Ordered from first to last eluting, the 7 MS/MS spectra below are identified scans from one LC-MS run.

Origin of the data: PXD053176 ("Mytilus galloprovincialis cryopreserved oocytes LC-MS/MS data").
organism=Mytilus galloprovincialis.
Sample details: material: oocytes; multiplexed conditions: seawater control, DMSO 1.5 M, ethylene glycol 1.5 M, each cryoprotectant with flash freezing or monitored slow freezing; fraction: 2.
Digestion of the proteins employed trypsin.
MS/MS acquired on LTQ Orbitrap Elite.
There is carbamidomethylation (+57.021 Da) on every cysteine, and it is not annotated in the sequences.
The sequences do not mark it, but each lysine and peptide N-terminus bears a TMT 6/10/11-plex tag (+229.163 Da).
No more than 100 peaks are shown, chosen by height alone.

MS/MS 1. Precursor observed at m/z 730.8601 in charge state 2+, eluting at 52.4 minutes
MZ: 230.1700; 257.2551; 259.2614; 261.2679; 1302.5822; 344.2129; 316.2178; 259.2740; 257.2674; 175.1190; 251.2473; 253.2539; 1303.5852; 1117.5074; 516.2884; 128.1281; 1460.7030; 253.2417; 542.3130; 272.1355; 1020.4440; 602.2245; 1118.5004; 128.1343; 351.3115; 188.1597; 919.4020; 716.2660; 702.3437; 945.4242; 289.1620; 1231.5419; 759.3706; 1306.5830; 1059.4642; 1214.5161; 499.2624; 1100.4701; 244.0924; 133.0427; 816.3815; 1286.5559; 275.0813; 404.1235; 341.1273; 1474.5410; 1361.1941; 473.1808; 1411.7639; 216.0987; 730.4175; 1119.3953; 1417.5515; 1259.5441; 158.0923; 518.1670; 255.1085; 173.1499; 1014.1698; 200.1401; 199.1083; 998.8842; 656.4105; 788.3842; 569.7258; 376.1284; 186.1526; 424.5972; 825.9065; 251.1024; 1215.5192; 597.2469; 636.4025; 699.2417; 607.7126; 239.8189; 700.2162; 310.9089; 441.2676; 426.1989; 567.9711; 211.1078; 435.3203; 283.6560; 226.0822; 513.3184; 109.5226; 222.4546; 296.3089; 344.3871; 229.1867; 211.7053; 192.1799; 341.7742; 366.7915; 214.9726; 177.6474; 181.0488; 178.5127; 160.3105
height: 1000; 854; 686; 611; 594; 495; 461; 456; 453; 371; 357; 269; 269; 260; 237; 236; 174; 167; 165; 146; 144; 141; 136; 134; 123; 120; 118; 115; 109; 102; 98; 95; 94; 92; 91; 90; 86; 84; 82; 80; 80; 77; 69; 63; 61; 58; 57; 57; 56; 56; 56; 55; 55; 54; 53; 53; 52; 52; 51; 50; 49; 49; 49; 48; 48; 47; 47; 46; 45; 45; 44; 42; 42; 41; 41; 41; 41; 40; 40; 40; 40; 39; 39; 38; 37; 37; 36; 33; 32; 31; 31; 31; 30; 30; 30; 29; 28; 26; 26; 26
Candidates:
- NPTCNENINR (confident, 99%)
Fragment assignments:
  175.12 y1
  289.16 y2
  516.29 y4
  759.37 y6
  919.40 y7
  1020.44 y8
  1117.51 y9
  344.21 b1
  441.27 b2
  542.31 b3
  702.34 b4
  816.38 b5
  945.42 b6
  1059.46 b7
  158.09 y1-NH3
  272.14 y2-NH3
  499.26 y4-NH3
  1100.47 y9-NH3
  316.22 a1
  1460.70 precursor
  376.13 int TCN
  404.12 int CNE
  473.18 int PTCN
  518.17 int CNEN
  602.22 int PTCNE
  716.27 int PTCNEN
  133.04 imm. C(cam)
  230.17 intact tag
  128.13 reporter
  128.13 reporter

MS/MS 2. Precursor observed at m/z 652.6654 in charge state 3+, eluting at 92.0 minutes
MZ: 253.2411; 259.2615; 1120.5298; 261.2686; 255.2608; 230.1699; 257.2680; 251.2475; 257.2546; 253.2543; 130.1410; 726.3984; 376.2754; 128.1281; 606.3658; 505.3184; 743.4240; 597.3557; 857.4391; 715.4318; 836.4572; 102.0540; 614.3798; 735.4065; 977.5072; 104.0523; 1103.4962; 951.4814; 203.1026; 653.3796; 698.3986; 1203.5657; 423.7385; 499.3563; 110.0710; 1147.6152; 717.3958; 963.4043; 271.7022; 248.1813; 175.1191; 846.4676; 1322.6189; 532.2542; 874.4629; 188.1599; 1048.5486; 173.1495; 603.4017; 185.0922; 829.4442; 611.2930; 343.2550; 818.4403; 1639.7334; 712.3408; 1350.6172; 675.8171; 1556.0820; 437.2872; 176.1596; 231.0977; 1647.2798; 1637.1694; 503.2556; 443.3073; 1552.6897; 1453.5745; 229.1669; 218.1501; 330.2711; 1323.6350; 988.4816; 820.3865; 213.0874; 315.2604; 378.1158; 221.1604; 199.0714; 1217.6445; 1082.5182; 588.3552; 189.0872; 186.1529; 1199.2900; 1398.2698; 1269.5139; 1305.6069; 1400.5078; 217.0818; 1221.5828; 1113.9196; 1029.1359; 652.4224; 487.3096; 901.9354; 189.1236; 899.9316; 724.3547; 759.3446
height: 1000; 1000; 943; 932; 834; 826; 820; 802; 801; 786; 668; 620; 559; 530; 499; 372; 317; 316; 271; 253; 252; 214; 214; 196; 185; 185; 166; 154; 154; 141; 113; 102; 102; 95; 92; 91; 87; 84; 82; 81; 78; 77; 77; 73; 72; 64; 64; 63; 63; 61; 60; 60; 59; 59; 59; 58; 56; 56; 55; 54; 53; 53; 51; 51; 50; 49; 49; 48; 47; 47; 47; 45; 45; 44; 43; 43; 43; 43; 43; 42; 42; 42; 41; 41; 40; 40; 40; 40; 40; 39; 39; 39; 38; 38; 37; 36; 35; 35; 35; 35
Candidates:
- IRDEMMDTETEK (confident, 99%)
Fragment assignments:
  376.28 y1
  505.32 y2
  606.37 y3
  735.41 y4
  836.46 y5
  951.48 y6
  1082.52 y7
  343.26 b1
  499.36 b2
  614.38 b3
  743.42 b4
  874.46 b5
  503.26 b6^2
  1120.53 b7
  1221.58 b8
  611.29 b8^2
  1350.62 b9
  675.82 b9^2
  487.31 y2-H2O
  588.36 y3-H2O
  717.40 y4-H2O
  818.44 y5-H2O
  597.36 b3-NH3
  726.40 b4-NH3
  857.44 b5-NH3
  988.48 b6-NH3
  1103.50 b7-NH3
  1203.57 b8-H2O
  315.26 a1
  715.43 a4
  846.47 a5
  1322.62 a9
  378.12 int MMD
  102.05 imm. E
  104.05 imm. M
  230.17 intact tag
  128.13 reporter
  130.14 reporter

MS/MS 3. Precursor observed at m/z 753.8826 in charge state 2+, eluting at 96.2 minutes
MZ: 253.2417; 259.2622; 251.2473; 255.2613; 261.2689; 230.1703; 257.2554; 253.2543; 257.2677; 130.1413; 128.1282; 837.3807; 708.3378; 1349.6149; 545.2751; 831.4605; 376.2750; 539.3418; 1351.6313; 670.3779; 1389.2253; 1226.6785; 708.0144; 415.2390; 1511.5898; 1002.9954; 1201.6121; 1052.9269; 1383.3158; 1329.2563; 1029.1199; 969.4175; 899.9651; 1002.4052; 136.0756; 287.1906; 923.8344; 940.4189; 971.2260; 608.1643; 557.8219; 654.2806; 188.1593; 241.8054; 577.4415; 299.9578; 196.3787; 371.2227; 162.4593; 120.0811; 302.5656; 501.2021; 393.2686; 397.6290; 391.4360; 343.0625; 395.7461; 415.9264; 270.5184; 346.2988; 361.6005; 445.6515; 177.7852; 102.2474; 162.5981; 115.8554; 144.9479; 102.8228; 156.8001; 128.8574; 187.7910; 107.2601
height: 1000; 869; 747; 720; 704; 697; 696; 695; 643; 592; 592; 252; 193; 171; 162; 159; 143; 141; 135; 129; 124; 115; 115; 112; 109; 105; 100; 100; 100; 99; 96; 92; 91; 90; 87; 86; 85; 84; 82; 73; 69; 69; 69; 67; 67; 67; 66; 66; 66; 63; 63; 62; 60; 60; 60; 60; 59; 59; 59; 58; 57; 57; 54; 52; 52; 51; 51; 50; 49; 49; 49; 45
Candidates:
- GEEYEMYK (probable, 90%)
Fragment assignments:
  376.28 y1
  539.34 y2
  670.38 y3
  287.19 b1
  545.28 b3
  708.34 b4
  837.38 b5
  136.08 imm. Y
  230.17 intact tag
  128.13 reporter
  130.14 reporter

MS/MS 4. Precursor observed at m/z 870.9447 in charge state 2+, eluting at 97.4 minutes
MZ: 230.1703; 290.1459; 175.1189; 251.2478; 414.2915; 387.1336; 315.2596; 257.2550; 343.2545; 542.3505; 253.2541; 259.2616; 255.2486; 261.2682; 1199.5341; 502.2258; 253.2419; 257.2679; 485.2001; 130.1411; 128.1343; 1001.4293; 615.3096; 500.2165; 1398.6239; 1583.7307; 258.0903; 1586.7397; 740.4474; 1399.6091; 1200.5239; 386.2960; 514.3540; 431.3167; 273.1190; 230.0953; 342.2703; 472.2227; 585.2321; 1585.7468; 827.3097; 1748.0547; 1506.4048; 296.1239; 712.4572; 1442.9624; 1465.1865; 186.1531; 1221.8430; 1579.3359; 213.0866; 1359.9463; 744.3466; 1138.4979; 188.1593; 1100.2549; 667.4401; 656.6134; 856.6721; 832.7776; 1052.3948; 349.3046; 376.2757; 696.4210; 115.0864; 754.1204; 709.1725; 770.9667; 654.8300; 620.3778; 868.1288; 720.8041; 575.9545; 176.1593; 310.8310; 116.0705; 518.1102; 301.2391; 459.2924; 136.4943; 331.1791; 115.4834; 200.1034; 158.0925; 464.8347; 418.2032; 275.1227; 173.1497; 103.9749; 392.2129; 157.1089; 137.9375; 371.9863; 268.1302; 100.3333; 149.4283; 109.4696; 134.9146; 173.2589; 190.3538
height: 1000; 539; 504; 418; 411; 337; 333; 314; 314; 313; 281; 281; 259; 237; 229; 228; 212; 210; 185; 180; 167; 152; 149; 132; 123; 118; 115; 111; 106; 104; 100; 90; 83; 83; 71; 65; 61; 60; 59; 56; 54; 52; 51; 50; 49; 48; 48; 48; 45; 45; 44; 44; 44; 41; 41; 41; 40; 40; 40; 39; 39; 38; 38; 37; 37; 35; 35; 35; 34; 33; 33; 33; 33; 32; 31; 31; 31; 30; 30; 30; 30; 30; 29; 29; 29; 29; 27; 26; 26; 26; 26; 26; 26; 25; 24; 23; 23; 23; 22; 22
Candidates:
- IAQPTPCEIPDDR (confident, 99%)
Fragment assignments:
  175.12 y1
  290.15 y2
  502.23 y4
  615.31 y5
  744.35 y6
  1001.43 y8
  1199.53 y10
  1398.62 y12
  343.25 b1
  414.29 b2
  542.35 b3
  740.45 b5
  157.11 y1-H2O
  158.09 y1-NH3
  273.12 y2-NH3
  485.20 y4-NH3
  315.26 a1
  386.30 a2
  514.35 a3
  712.46 a5
  387.13 int PCE
  500.22 int PCEI
  585.23 int PTPCE
  230.17 intact tag
  128.13 reporter
  130.14 reporter

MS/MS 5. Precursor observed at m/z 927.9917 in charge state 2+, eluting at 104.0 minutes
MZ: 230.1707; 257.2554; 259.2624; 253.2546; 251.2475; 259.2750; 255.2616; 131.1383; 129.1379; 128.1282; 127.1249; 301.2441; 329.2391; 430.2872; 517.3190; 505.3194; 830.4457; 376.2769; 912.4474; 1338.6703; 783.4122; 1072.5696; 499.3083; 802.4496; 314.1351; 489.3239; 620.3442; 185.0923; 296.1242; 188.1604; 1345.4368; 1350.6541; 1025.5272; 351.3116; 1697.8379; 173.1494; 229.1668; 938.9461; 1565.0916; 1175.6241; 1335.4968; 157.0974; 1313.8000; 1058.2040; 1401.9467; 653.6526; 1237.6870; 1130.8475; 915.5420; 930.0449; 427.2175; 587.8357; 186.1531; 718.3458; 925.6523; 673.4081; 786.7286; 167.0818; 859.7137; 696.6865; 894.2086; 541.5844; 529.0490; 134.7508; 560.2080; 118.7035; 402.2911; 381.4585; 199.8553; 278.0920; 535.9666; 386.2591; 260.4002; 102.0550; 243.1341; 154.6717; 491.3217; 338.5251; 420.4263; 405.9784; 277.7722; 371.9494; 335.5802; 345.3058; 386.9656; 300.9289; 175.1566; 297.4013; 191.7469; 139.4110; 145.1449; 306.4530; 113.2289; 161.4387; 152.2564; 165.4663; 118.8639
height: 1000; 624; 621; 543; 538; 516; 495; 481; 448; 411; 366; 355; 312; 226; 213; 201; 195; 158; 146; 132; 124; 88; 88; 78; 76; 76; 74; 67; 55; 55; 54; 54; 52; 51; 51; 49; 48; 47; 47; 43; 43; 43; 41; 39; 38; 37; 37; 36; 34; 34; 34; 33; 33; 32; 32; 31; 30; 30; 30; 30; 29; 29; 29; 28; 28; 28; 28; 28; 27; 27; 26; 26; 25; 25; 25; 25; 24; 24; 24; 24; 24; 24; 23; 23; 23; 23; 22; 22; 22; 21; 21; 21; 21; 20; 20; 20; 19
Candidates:
- VTSPSEIEYDEK (confident, 99%)
Fragment assignments:
  376.28 y1
  505.32 y2
  620.34 y3
  783.41 y4
  912.45 y5
  1025.53 y6
  1338.67 y9
  329.24 b1
  430.29 b2
  517.32 b3
  830.45 b6
  1072.57 b8
  1350.65 b10
  499.31 b3-H2O
  301.24 a1
  402.29 a2
  489.32 a3
  802.45 a6
  296.12 int PSE-H2O
  314.14 int PSE
  427.22 int PSEI
  102.06 imm. E
  230.17 intact tag
  127.12 reporter
  128.13 reporter
  129.14 reporter
  131.14 reporter

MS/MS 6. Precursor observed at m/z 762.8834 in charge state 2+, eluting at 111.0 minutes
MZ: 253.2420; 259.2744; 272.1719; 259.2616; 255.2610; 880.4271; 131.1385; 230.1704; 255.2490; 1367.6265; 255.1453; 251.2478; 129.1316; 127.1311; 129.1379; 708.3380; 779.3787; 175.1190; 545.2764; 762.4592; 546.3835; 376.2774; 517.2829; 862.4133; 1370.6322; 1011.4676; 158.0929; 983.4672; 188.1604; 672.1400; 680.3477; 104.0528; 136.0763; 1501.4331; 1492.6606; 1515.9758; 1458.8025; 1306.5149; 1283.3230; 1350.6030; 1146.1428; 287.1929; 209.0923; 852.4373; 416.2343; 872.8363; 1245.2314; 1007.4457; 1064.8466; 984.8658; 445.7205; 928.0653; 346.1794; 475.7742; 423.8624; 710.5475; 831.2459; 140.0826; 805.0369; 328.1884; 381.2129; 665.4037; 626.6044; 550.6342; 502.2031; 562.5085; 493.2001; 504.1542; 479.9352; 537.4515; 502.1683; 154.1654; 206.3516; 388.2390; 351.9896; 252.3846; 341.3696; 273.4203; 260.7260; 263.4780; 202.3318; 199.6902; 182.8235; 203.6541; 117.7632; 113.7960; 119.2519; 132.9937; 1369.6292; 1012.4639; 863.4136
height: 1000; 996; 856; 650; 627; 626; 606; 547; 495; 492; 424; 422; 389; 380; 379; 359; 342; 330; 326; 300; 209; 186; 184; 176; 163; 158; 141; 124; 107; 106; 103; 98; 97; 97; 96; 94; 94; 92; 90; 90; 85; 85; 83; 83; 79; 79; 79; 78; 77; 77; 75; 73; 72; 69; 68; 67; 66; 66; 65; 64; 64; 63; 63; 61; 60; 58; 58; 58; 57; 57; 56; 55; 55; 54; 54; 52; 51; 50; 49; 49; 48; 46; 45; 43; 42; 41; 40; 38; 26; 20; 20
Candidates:
- GEEYATMLEPR (probable, 95%)
Fragment assignments:
  175.12 y1
  272.17 y2
  287.19 b1
  416.23 b2
  545.28 b3
  708.34 b4
  779.38 b5
  880.43 b6
  1011.47 b7
  158.09 y1-NH3
  255.15 y2-NH3
  862.41 b6-H2O
  388.24 a2
  517.28 a3
  680.35 a4
  983.47 a7
  346.18 int TML
  104.05 imm. M
  136.08 imm. Y
  230.17 intact tag
  127.13 reporter
  129.13 reporter
  129.14 reporter
  131.14 reporter
  863.41 b6-H2O 13C
  1012.46 b7 13C

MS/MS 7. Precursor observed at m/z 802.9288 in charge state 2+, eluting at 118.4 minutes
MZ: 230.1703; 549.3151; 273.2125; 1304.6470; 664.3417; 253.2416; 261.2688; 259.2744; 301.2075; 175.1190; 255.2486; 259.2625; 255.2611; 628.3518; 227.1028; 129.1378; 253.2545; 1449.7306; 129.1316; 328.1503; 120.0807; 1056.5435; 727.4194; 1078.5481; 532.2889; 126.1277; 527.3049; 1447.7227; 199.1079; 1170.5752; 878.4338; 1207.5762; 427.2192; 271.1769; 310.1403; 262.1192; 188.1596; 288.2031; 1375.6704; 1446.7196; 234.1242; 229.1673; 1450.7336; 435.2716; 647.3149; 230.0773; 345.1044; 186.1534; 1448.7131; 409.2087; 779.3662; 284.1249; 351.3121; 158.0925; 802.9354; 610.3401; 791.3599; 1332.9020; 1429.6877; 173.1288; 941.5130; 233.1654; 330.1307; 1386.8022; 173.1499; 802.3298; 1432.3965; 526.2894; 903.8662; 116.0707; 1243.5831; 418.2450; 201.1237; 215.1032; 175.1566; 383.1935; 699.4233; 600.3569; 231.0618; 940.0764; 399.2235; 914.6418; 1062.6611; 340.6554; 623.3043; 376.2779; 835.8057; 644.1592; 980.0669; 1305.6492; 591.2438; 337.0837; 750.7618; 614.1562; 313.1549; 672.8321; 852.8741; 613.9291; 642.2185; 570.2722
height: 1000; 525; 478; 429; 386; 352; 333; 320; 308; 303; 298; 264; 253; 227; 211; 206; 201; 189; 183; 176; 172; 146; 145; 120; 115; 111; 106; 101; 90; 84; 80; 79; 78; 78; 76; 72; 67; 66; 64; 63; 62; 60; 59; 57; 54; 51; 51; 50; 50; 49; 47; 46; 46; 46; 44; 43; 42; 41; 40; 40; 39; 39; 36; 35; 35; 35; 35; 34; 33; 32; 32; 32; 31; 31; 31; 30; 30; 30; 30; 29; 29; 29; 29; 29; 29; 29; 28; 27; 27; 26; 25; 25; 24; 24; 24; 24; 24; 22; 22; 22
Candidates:
- APETVVDDNFIR (confident, 99%)
Fragment assignments:
  175.12 y1
  288.20 y2
  435.27 y3
  549.32 y4
  664.34 y5
  779.37 y6
  878.43 y7
  1078.55 y9
  1304.65 y11
  301.21 b1
  527.30 b3
  628.35 b4
  727.42 b5
  941.51 b7
  1056.54 b8
  1170.58 b9
  158.09 y1-NH3
  271.18 y2-NH3
  418.25 y3-NH3
  532.29 y4-NH3
  647.31 y5-NH3
  610.34 b4-H2O
  273.21 a1
  600.36 a4
  699.42 a5
  173.13 int TV-CO
  199.11 int PE-CO
  201.12 int TV
  215.10 int VD
  227.10 int PE
  230.08 int DN
  231.06 int DD
  234.12 int NF-CO
  262.12 int NF
  310.14 int PET-H2O
  328.15 int PET
  330.13 int VDD
  345.10 int DDN
  427.22 int PETV
  526.29 int PETVV
  120.08 imm. F
  230.17 intact tag
  126.13 reporter
  129.13 reporter
  129.14 reporter
  1305.65 y11 13C